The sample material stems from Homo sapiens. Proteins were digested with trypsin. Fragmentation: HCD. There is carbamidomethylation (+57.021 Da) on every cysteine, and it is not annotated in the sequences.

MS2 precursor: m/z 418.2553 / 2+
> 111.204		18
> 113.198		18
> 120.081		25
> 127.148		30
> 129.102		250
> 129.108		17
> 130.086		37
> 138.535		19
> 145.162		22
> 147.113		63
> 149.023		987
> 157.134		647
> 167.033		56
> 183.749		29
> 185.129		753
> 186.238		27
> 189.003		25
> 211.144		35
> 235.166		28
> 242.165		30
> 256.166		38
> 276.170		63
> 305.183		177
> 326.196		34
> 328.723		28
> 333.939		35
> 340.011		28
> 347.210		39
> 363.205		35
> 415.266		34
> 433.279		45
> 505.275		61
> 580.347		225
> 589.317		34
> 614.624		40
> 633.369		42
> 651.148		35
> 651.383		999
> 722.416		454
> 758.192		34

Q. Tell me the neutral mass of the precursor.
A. Subtract 1.00728 from the m/z and multiply the result by 2: 834.496 Da.

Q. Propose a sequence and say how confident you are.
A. LAAFKSAK [99%]

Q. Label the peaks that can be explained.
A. 120.081 [immonium F], 129.102 [y1-H2O], 130.086 [y1-NH3], 147.113 [y1], 157.134 [a2], 185.129 [b2], 256.166 [b3], 276.170 [FK internal], 305.183 [y3], 326.196 [y6++], 347.210 [AFK internal], 363.205 [FKS internal], 415.266 [y4-H2O], 433.279 [y4], 580.347 [y5], 633.369 [y6-H2O], 651.383 [y6], 722.416 [y7]